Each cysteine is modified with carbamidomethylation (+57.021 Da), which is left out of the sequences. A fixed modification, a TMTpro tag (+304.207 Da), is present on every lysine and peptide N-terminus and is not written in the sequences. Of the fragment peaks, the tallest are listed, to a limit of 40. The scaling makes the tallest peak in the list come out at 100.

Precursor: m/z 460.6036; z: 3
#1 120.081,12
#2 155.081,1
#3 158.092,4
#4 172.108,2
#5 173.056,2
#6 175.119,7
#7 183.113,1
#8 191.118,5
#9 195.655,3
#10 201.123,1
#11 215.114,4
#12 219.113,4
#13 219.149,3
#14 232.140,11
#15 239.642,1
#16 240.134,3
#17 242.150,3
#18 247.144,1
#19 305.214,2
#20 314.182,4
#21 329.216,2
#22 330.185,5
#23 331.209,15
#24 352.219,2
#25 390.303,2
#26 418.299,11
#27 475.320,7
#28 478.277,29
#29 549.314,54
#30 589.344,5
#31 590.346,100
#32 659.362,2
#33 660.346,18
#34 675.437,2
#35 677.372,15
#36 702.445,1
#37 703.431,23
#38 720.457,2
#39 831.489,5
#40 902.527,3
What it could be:
1) IGDLQAFVGR, near certain
Modifications: only the fixed ones
Intensity explained: 92%
Bonds covered: 9 of 9
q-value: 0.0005
Species: Mus musculus
Measured neutral mass: 1378.789 Da
Matched peaks: b(3) 590.346 | y(5) 549.314 | y(4) 478.277 | b(4) 703.431 | y(6)-NH3 660.346 | y(3) 331.209 | y(6) 677.372 | imm F 120.081 | b(1) 418.299 | y(2) 232.140 | y(1) 175.119 | b(2) 475.320 | b(5) 831.489 | int(AF-CO) 191.118 | int(AF) 219.113 | y(2)-NH3 215.114 | y(1)-NH3 158.092 | y(3)-NH3 314.182 | int(FV-CO) 219.149 | int(LQ) 242.150 | b(6) 902.527 | int(GD) 173.056 | a(4) 675.437 | a(1) 390.303 | cleaved tag 305.214 | int(FV) 247.144 | y(4)++ 239.642

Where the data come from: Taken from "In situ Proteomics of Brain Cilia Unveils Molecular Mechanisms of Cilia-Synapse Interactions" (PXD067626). The sample is from Mus musculus. Experimental condition: extract: streptavidin-enriched biotinylated proteins; fraction: fraction 9. Proteolysis was carried out with trypsin. The peptide ions were fragmented by HCD.